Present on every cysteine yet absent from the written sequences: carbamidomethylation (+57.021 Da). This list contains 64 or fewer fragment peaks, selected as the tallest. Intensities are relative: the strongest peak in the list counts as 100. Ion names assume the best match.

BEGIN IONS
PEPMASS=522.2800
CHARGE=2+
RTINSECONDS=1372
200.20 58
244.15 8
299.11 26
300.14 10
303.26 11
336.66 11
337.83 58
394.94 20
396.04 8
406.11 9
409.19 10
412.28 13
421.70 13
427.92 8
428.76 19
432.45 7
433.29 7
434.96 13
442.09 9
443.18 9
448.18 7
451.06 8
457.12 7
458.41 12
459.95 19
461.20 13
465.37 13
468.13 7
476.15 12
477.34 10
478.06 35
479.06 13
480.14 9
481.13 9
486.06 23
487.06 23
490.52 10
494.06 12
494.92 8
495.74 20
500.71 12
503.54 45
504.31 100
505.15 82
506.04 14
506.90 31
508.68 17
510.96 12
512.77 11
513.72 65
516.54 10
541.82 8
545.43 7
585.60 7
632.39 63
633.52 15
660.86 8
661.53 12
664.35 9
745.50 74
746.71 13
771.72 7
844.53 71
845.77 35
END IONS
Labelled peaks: 200.20 = b2, 299.11 = b3, 303.26 = y3, 412.28 = b4, 432.45 = y4, 513.72 = p-18(2+), 632.39 = y6, 633.52 = y6 iso1, 745.50 = y7, 844.53 = y8
Suggested sequence: AQVLEAEGAR
Reliability: confident, 99%
Other possibilities: none
Mods: none
Calculated mass: 1042.5407 Da
Intensity explained: 30%
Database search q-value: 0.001
Order not fixed by the main ion series: A1-Q2, E5-A6, G8-R10

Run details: Enzymatic digestion was performed using trypsin. The instrument was LTQ Orbitrap Elite. The fragment scans are low resolution (about ±0.5 m/z).